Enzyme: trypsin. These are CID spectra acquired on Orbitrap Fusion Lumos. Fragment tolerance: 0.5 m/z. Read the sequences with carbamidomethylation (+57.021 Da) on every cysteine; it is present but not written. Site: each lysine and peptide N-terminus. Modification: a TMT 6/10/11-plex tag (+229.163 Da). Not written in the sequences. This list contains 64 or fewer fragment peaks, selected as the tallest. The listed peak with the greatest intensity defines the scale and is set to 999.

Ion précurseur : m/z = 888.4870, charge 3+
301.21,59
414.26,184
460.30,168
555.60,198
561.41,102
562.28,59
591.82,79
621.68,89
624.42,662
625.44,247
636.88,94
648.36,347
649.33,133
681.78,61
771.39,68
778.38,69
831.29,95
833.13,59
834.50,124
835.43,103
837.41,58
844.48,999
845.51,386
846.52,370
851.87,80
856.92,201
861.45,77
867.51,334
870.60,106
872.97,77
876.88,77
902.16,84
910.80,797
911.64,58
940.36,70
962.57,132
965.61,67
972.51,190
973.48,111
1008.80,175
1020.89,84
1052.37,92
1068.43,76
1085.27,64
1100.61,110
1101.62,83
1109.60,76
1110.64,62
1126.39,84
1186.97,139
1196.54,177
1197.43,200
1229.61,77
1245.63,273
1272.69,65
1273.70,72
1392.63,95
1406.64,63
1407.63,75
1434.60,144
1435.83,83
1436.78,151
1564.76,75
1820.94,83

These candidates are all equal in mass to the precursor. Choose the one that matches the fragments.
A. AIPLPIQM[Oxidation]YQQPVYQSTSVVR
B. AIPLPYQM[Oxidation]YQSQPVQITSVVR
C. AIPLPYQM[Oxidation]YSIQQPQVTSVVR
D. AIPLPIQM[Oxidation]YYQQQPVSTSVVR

D = AIPLPIQM[Oxidation]YYQQQPVSTSVVR. Series b and y, matched ions: 13 for A, 7 for B, 6 for C and 17 for D.

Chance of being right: 99%
Annotated peaks: 301.21 b1+, 414.26 b2+, 460.30 y4+, 555.60 b8++, 561.41 y5+, 624.42 b4+, 625.44 b4+ M+1, 636.88 b9++, 648.36 y6+, 649.33 y6+ M+1, 778.38 y13++, 834.50 b6+, 837.41 b12-H2O++, 844.48 y8+, 845.51 y8+ M+1, 851.87 y14++, 910.80 b13++, 962.57 b7+, 972.51 y9+, 973.48 y9+ M+1, 1008.80 b15++, 1020.89 y17++, 1052.37 b16++, 1100.61 y10+, 1101.62 y10+ M+1, 1109.60 b8+, 1110.64 b8+ M+1, 1245.63 b20++, 1272.69 b9+